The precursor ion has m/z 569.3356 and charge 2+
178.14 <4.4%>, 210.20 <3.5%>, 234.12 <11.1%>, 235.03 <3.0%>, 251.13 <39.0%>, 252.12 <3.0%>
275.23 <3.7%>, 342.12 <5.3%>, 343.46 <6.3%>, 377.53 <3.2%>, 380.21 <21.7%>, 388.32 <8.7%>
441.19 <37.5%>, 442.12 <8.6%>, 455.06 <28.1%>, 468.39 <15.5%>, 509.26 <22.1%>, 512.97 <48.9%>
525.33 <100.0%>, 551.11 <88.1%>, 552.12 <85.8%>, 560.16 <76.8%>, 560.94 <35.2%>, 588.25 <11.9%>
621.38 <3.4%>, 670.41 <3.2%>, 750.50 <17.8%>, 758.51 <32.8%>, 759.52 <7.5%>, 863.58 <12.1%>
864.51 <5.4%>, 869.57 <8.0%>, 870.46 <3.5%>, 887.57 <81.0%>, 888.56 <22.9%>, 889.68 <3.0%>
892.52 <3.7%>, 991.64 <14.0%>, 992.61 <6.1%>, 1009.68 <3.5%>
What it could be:
  IHEGLAEIKK (prob. 99%)
Mods: none
Formula: C51H88N14O15
Theoretical neutral mass: 1136.6554 Da
Mass error: +1.1 ppm
Intensity explained: 48%
Backbone bonds with an ion: 8 of 9
Protein: Argininosuccinate lyase (ARG4, P04076)
Position in protein: 63-72
Stretches of unproven order: G4-L5
Ion assignments:
178.14 <4.4%> = ?, 210.20 <3.5%> = ?, 234.12 <11.1%> = b2-NH3, 235.03 <3.0%> = ?, 251.13 <39.0%> = b2, 252.12 <3.0%> = ?
275.23 <3.7%> = y2, 342.12 <5.3%> = ?, 343.46 <6.3%> = ?, 377.53 <3.2%> = ?, 380.21 <21.7%> = b3, 388.32 <8.7%> = y3
441.19 <37.5%> = ?, 442.12 <8.6%> = ?, 455.06 <28.1%> = ?, 468.39 <15.5%> = ?, 509.26 <22.1%> = ?, 512.97 <48.9%> = y9(2+)
525.33 <100.0%> = ?, 551.11 <88.1%> = ?, 552.12 <85.8%> = ?, 560.16 <76.8%> = p-H2O(2+), 560.94 <35.2%> = ?, 588.25 <11.9%> = y5
621.38 <3.4%> = b6, 670.41 <3.2%> = ?, 750.50 <17.8%> = b7, 758.51 <32.8%> = y7, 759.52 <7.5%> = y7 13C, 863.58 <12.1%> = b8
864.51 <5.4%> = b8 13C, 869.57 <8.0%> = y8-H2O, 870.46 <3.5%> = ?, 887.57 <81.0%> = y8, 888.56 <22.9%> = y8 13C, 889.68 <3.0%> = ?
892.52 <3.7%> = ?, 991.64 <14.0%> = b9, 992.61 <6.1%> = b9 13C, 1009.68 <3.5%> = ?

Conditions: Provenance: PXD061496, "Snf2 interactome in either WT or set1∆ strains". The sample originates from Saccharomyces cerevisiae. The protein sample was treated with trypsin for digestion. Instrument: Orbitrap Fusion. Fragment m/z values are accurate only to about 0.5.